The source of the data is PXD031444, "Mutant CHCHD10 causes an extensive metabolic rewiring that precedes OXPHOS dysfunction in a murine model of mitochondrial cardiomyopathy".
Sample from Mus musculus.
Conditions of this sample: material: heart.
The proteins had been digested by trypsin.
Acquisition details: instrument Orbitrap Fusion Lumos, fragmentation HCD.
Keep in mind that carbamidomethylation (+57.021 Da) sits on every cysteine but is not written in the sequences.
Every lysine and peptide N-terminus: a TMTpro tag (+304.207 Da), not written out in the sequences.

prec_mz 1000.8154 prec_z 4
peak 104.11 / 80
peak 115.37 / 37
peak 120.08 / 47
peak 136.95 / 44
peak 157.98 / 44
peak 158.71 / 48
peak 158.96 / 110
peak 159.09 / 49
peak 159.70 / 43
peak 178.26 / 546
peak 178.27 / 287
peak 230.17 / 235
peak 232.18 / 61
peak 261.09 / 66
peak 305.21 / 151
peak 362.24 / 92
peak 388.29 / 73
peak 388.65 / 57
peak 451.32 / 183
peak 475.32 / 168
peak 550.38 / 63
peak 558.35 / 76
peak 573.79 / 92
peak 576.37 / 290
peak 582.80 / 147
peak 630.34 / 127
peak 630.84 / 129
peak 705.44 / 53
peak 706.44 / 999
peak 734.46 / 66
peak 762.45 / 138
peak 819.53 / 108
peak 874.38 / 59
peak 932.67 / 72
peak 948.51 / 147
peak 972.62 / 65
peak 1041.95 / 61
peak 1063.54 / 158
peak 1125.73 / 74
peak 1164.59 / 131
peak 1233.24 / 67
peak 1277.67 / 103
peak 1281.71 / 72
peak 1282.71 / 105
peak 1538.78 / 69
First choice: GITWGEDTLMEYLENPKKYIPGTK
Posterior probability: 99%
PTMs: only the fixed ones | Monoisotopic mass: 3999.2174 Da | Intensity explained: 52% | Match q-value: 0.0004 | From protein: Cytochrome c, somatic (Cycs, P62897) | Measured neutral mass: 3999.232 Da
Fragment assignments:
peak 104.11 / 80 <unassigned>
peak 115.37 / 37 <unassigned>
peak 120.08 / 47 <unassigned>
peak 136.95 / 44 <unassigned>
peak 157.98 / 44 <unassigned>
peak 158.71 / 48 <unassigned>
peak 158.96 / 110 <unassigned>
peak 159.09 / 49 <imm W>
peak 159.70 / 43 <unassigned>
peak 178.26 / 546 <unassigned>
peak 178.27 / 287 <unassigned>
peak 230.17 / 235 <unassigned>
peak 232.18 / 61 <unassigned>
peak 261.09 / 66 <int ME>
peak 305.21 / 151 <whole tag>
peak 362.24 / 92 <b1>
peak 388.29 / 73 <unassigned>
peak 388.65 / 57 <unassigned>
peak 451.32 / 183 <y1>
peak 475.32 / 168 <b2>
peak 550.38 / 63 <unassigned>
peak 558.35 / 76 <b3-H2O>
peak 573.79 / 92 <unassigned>
peak 576.37 / 290 <b3>
peak 582.80 / 147 <unassigned>
peak 630.34 / 127 <unassigned>
peak 630.84 / 129 <unassigned>
peak 705.44 / 53 <unassigned>
peak 706.44 / 999 <y4>
peak 734.46 / 66 <a4>
peak 762.45 / 138 <b4>
peak 819.53 / 108 <y5>
peak 874.38 / 59 <unassigned>
peak 932.67 / 72 <unassigned>
peak 948.51 / 147 <b6>
peak 972.62 / 65 <y9²⁺>
peak 1041.95 / 61 <unassigned>
peak 1063.54 / 158 <b7>
peak 1125.73 / 74 <int PKKY>
peak 1164.59 / 131 <b8>
peak 1233.24 / 67 <unassigned>
peak 1277.67 / 103 <b9>
peak 1281.71 / 72 <unassigned>
peak 1282.71 / 105 <unassigned>
peak 1538.78 / 69 <unassigned>